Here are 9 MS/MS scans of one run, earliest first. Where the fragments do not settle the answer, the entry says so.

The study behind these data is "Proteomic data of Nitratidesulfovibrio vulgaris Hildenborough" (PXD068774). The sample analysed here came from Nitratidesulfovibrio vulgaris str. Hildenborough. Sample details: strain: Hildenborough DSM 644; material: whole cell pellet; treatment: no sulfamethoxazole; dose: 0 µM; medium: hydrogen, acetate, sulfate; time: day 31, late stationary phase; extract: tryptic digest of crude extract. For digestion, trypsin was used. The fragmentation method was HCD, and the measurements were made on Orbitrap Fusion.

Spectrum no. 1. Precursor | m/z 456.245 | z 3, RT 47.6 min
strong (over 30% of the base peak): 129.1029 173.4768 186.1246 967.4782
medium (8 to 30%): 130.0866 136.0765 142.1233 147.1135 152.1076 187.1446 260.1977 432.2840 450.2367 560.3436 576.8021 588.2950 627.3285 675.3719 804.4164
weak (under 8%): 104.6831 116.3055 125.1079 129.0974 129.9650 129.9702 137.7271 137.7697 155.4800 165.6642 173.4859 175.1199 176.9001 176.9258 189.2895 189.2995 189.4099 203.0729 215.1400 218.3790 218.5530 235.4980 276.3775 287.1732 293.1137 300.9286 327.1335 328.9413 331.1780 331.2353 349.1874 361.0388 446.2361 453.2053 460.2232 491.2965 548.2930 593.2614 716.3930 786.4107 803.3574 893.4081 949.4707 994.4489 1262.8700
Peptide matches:
1) LTGKYEDGATALK	very high
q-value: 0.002 | Observed mass: 1365.713 Da | Stretches of unproven order: G8-A9
Fragment annotation:
147.1135 y1
260.1977 y2
331.2353 y3
432.2840 y4
560.3436 y6
675.3719 y7
804.4164 y8
967.4782 y9
548.2930 y10^2
576.8021 y11^2
627.3285 y12^2
215.1400 b2
129.1029 y1-18
130.0866 y1-17
786.4107 y8-18
949.4707 y9-18
187.1446 a2
186.1246 internal GK
287.1732 internal TGK
293.1137 internal YE
349.1874 internal GKY
450.2367 internal TGKY
136.0765 immonium Y

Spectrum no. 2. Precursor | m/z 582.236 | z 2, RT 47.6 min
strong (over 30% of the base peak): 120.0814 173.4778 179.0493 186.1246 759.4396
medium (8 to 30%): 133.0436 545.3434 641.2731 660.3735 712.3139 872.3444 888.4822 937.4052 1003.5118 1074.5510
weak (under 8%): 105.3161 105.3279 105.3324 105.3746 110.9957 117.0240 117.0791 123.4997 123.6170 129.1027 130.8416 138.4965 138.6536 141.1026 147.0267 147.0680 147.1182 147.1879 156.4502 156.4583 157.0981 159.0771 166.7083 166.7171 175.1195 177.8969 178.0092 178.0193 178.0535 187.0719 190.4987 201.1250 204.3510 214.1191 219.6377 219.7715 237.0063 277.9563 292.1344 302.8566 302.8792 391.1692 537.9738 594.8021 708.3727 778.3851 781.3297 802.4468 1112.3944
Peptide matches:
1) HGVDTMAC(+57.02)IC(+57.02)	moderate
Observed mass: 1162.457 Da
Fragment annotation:
179.0493 y1
292.1344 y2
641.2731 b6
712.3139 b7
872.3444 b8
133.0436 immonium C(cam)

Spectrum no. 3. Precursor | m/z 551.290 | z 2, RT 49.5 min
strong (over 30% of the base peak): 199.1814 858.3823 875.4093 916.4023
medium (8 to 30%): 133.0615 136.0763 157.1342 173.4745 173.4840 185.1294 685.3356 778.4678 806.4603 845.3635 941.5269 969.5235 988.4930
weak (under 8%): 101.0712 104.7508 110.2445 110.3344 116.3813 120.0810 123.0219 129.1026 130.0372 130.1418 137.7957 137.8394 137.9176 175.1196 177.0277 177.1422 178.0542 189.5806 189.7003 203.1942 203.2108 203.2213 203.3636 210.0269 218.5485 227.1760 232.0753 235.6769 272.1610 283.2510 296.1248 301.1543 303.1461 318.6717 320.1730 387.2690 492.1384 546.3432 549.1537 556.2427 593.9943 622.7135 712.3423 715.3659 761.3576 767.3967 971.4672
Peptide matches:
1) LIYRPYYN	very high
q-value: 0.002 | Observed mass: 1100.565 Da | Stretches of unproven order: P5-Y6
Fragment annotation:
133.0615 y1
296.1248 y2
556.2427 y4
712.3423 y5
875.4093 y6
988.4930 y7
227.1760 b2
546.3432 b4
806.4603 b6
969.5235 b7
858.3823 y6-17
971.4672 y7-17
199.1814 a2
778.4678 a6
941.5269 a7
320.1730 internal YR
136.0763 immonium Y

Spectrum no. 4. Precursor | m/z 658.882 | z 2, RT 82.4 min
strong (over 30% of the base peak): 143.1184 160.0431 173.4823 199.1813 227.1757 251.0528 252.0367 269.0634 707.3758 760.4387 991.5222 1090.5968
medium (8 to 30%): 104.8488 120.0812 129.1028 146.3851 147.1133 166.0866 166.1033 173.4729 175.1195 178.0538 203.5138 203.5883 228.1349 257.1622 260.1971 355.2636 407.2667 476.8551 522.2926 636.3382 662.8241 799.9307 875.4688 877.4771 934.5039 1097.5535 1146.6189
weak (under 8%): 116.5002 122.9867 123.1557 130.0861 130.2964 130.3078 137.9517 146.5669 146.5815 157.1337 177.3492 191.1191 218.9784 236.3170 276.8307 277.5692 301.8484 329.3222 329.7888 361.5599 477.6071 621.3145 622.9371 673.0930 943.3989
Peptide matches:
1) LIVGGGIANN(+0.98)FIK	high
2) LIVGGGIAN(+0.98)NFIK	very low
These differ only in where the modification sits.
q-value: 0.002 | Observed mass: 1315.749 Da | Stretches of unproven order: G6-I7
Fragment annotation under the best match:
147.1133 y1
260.1971 y2
407.2667 y3
522.2926 y4
636.3382 y5
707.3758 y6
877.4771 y8
934.5039 y9
991.5222 y10
1090.5968 y11
227.1757 b2
129.1028 y1-18
130.0861 y1-17
199.1813 a2
228.1349 internal GGI
120.0812 immonium F

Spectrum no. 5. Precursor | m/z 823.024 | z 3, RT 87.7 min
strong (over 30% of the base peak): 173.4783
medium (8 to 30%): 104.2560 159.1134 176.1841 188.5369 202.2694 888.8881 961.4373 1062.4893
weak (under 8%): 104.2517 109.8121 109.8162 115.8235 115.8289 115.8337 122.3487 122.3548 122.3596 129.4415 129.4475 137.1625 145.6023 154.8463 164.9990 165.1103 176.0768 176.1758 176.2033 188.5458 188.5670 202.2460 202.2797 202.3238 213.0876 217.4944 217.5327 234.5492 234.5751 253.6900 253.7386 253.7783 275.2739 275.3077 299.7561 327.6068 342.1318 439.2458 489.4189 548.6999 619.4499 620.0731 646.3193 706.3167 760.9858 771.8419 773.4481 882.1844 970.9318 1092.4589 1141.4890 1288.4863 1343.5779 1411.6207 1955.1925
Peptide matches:
1) SVPDEYFSMPDHTWEAGDEVR	high
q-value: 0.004 | Observed mass: 2466.050 Da | Stretches of unproven order: S1-V2, D4-Y6, F7-S8, P10-H12, W14-E15, A16-R21
Fragment annotation:
646.3193 y6
961.4373 y8
1062.4893 y9
1411.6207 y12
706.3167 y12^2
771.8419 y13^2
888.8881 y15^2
1092.4589 y18^2
760.9858 y19^3
159.1134 a2

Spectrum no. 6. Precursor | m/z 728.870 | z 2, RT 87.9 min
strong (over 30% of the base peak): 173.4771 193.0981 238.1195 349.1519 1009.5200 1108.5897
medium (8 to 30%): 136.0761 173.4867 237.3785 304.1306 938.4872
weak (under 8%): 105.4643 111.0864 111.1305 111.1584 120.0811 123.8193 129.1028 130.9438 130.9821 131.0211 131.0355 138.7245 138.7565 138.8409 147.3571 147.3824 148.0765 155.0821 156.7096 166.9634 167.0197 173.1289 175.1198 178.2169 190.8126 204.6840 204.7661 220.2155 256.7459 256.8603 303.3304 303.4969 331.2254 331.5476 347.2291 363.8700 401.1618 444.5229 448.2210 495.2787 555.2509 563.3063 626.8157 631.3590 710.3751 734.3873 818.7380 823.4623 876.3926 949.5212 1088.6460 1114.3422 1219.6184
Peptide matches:
1) (+57.02)-YQVADLFSEVTK	moderate
Observed mass: 1455.725 Da
Fragment annotation:
347.2291 y3
563.3063 y5
710.3751 y6
823.4623 y7
938.4872 y8
1009.5200 y9
1108.5897 y10
349.1519 b2
448.2210 b3
129.1028 y1-18
1219.6184 y11-17
193.0981 a1
120.0811 immonium F
136.0761 immonium Y

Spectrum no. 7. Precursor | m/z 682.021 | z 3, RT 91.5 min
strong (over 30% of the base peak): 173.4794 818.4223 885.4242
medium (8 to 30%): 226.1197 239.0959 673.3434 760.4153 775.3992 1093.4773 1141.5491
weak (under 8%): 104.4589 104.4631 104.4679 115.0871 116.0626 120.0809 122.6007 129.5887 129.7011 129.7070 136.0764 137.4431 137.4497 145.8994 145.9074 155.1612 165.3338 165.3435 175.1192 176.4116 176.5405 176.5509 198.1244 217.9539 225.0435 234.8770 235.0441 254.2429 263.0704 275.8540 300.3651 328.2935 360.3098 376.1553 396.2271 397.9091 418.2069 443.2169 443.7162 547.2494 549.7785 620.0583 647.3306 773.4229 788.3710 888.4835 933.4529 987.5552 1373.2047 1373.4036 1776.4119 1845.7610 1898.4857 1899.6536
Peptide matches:
1) NQHPVAIPSTLPDGSAWPR with an M+1 precursor	high
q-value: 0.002 | Observed mass: 2043.041 Da (M+1 peak) | Stretches of unproven order: N1-A6, P8-L11, G14-P18
Fragment annotation:
175.1192 y1
673.3434 y6
788.3710 y7
885.4242 y8
443.2169 y8^2
647.3306 b6
760.4153 b7
775.3992 y15-17^2
443.7162 y8^2 isotope

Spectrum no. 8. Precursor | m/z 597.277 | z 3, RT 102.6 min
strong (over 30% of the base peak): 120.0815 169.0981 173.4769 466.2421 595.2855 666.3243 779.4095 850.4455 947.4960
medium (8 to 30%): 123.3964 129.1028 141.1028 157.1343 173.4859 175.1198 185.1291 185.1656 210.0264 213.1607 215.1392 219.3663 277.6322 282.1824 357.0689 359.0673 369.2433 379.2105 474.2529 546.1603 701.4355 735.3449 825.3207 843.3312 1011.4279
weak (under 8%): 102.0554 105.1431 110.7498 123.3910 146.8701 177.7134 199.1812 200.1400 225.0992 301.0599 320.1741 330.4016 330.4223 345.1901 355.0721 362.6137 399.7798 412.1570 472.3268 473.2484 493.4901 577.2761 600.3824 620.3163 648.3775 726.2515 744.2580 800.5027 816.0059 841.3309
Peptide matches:
1) IUH(+57.02)SPTVPALAESFGR	very low
2) (+57.02)-IUHSPTVPALAESFGR	very low
These differ only in where the modification sits.
Observed mass: 1788.809 Da
Fragment annotation under the best match:
175.1198 y1
379.2105 y3
466.2421 y4
595.2855 y5
666.3243 y6
779.4095 y7
850.4455 y8
947.4960 y9
474.2529 y9^2
546.1603 b4
744.2580 b6
843.3312 b7
1011.4279 b9
577.2761 y5-18
726.2515 b6-18
825.3207 b7-18
141.1028 internal PA-28
157.1343 internal AL-28
169.0981 internal PA
185.1291 internal AL
282.1824 internal PAL
102.0554 immonium E
120.0815 immonium F

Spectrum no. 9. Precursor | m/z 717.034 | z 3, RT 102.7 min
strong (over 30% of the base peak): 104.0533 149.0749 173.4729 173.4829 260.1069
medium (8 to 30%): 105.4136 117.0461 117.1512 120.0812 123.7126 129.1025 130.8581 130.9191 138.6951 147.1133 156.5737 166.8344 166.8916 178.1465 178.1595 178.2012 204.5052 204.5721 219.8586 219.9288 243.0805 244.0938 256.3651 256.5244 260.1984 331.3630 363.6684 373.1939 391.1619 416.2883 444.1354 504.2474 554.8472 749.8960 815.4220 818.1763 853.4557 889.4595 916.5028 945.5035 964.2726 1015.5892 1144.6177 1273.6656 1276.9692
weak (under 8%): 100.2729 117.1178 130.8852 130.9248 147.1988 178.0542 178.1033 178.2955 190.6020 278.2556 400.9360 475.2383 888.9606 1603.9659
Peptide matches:
1) MQLFDQLEEVQEKN(+0.98)GVIK	high
Observed mass: 2148.080 Da | Stretches of unproven order: M1-Q2, D5-L7, Q11-N14, G15-V16
Fragment annotation:
147.1133 y1
260.1984 y2
416.2883 y4
916.5028 y8
1015.5892 y9
1144.6177 y10
1273.6656 y11
815.4220 y14^2
888.9606 y15^2
945.5035 y16^2
260.1069 b2
373.1939 b3
129.1025 y1-18
243.0805 b2-17
391.1619 internal FDQ
504.2474 internal QLFD
104.0533 immonium M
120.0812 immonium F